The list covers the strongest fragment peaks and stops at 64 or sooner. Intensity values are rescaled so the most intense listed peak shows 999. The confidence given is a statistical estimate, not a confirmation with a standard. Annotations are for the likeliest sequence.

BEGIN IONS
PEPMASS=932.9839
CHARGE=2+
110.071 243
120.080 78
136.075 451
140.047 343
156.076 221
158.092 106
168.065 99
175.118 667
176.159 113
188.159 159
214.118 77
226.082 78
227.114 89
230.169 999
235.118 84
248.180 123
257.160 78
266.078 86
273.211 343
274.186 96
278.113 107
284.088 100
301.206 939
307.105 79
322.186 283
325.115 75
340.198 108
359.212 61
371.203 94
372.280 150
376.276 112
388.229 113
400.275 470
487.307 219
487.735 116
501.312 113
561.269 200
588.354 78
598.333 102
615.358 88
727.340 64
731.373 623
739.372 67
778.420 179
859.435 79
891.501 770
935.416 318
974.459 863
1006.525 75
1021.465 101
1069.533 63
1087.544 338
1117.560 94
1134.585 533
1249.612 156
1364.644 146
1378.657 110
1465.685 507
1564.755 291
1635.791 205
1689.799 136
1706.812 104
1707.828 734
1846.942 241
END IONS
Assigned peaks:
175.118 → y1
274.186 → y2
388.229 → y3
501.312 → y4
615.358 → y5
778.420 → y6
891.501 → y7
1006.525 → y8
1134.585 → y9
1249.612 → y10
1378.657 → y11
1465.685 → y12
1564.755 → y13
301.206 → b1
400.275 → b2
487.307 → b3
731.373 → b5
859.435 → b6
974.459 → b7
1087.544 → b8
1364.644 → b10
158.092 → y1-NH3
257.160 → y2-NH3
371.203 → y3-NH3
1117.560 → y9-NH3
598.333 → b4-H2O
1069.533 → b8-H2O
273.211 → a1
372.280 → a2
214.118 → int NV
278.113 → int YN
136.075 → imm. Y
230.169 → tag ion
Best hit: (tmt)-AVSEDQDIYNLNVR
Confidence in the match: 99%
Modified residues: a TMT 6/10/11-plex tag on the N-terminus
Precursor error: +0.2 ppm
Explained intensity: 67%
Protein: Protein DD3-3 (NEMVEDRAFT_v1g237252, A7SGR6)
Protein positions: 450-463
Taxon: Nematostella vectensis

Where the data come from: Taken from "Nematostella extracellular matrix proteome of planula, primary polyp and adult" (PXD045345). The sample derives from Nematostella vectensis. Experimental condition: material: decellularized mesoglea (extracellular matrix). Digestion protease: trypsin. Instrument: Q Exactive.